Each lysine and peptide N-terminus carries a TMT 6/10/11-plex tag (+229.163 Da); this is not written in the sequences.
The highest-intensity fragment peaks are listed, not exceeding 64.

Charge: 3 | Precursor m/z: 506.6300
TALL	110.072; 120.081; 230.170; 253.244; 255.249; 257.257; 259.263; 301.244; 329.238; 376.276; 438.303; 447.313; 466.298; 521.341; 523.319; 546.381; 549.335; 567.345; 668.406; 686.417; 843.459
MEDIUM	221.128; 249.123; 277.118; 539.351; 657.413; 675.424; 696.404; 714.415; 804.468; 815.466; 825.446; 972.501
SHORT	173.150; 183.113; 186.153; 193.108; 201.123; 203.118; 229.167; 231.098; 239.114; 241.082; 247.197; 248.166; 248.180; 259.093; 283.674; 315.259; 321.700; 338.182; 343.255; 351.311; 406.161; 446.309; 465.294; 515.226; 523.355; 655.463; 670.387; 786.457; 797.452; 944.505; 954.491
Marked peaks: 376.276 = y1 +K | 447.313 = y2 +A | 546.381 = y3 +V | 675.424 = y4 +E | 804.468 = y5 +E | 329.238 = b1 +V | 466.298 = b2 +H | 567.345 = b3 +T | 714.415 = b4 +F | 843.459 = b5 +E | 972.501 = b6 +E | 657.413 = y4-18 | 786.457 = y5-18 | 549.335 = b3-18 | 696.404 = b4-18 | 825.446 = b5-18 | 954.491 = b6-18 | 301.244 = a1 | 438.303 = a2 | 539.351 = a3 | 686.417 = a4 | 815.466 = a5 | 944.505 = a6 | 221.128 = internal-TF-28 | 231.098 = internal-EE-28 | 239.114 = internal-HT | 241.082 = internal-EE-18 | 249.123 = internal-TF | 259.093 = internal-EE | 277.118 = internal-FE | 406.161 = internal-FEE | 515.226 = internal-HTFE | 110.072 = imm(H) | 120.081 = imm(F) | 230.170 = whole tag
Best candidate: VHTFEEVAK
Est. probability: 0.99
Formula: C64[13C]8H114N14[15N]2O19; Bonds covered: 8 of 8; Protein: Cytochrome b5 isoform E (KIW84_052304, A0A9D4WMB3); Position in protein: 7-15; Taxon: Pisum sativum; Precursor neutral mass: 1516.868 Da; Residues the ladder does not order: none

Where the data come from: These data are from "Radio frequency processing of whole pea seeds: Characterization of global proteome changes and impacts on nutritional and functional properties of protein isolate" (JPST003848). The sample derives from Lathyrus oleraceus subsp. oleraceus. Peptides were generated by digestion with trypsin. Instrument: Q Exactive.